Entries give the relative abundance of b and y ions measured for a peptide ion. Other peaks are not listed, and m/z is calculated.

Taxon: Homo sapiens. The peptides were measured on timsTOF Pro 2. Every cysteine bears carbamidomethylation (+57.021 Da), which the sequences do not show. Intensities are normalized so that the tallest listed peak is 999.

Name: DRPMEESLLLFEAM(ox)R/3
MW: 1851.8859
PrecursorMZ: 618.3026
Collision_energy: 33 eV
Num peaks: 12
393.19 739 y(3)
479.72 999 b(8)^2+
522.23 879 y(4)
592.80 599 b(10)^2+
629.27 440 b(5)
669.30 260 y(5)
758.31 440 b(6)
782.39 999 y(6)
845.35 899 b(7)
895.47 739 y(7)
958.43 519 b(8)
1071.51 220 b(9)

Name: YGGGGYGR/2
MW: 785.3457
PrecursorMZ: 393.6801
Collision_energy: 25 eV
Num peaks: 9
221.09 93 b(2)
232.14 104 y(2)
335.14 72 b(4)
392.16 131 b(5)
395.20 114 y(3)
452.23 85 y(4)
509.25 150 y(5)
566.27 601 y(6)
623.29 999 y(7)

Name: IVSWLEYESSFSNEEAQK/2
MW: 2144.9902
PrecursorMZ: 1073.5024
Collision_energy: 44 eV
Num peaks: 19
275.17 712 y(2)
300.19 301 b(3)
346.21 383 y(3)
475.25 178 y(4)
486.27 835 b(4)
599.36 630 b(5)
604.29 766 y(5)
718.34 164 y(6)
728.40 657 b(6)
805.37 766 y(7)
891.46 534 b(7)
952.44 999 y(8)
1020.50 315 b(8)
1039.47 150 y(9)
1107.54 342 b(9)
1126.50 588 y(10)
1255.54 342 y(11)
1418.61 287 y(12)
1547.65 137 y(13)